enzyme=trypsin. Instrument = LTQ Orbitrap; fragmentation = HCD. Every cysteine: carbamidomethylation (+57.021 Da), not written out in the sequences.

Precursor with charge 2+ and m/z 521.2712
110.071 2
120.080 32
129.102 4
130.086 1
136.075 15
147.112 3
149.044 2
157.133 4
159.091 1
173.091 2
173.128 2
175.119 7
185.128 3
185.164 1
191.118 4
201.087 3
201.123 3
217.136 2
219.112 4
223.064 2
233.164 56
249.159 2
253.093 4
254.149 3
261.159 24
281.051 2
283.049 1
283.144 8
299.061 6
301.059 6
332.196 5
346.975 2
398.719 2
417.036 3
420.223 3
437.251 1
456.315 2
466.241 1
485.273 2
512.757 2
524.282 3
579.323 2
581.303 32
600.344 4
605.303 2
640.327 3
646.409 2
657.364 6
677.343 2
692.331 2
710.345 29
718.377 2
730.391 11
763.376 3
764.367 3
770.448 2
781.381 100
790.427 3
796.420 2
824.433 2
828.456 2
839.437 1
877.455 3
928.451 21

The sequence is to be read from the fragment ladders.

The precursor appears at m/z 521.2712 with charge 2+; its neutral mass is 1040.528 Da.

Take water plus a proton (19.018) as the start and read the y series from the C-terminus:
y1 175.119: +156.101 = R
y3 437.251: +262.132 = perhaps V + Y (order unknown)
y4 524.282: +87.031 = S
y5 581.303: +57.021 = G
y6 710.345: +129.042 = E
y7 781.381: +71.036 = A
y8 928.451: +147.070 = F
The gap from the last y ion to the whole peptide (MH+) is 113.08, which corresponds to L/I

b ladder, starting at 1.007 for a proton, read from the N-terminus:
b2 261.159: +260.152 = perhaps F + L/I (order unknown)
b3 332.196: +71.037 = A

What the steps support is LFAEGS[262.132 Da]R; they leave the rest open. L = Leu or Ile.

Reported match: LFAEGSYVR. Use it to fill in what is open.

The gap of 262.132 is YV, calculated 262.132.
Peptide mass: 1040.529 Da (calculated).

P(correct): 0.99
Marked peaks:
y7	781.381
a2	233.164
immonium F	120.080
y5	581.303
y6	710.345
b2	261.159
y8	928.451
immonium Y	136.075
y1	175.119
b3	332.196
int(FA-CO)	191.118
int(FA)	219.112
int(AE)	201.087
y4	524.282
y7-H2O	763.376
y3-NH3	420.223
y6-H2O	692.331
int(AE-CO)	173.091
parent-NH3++	512.757
y3	437.251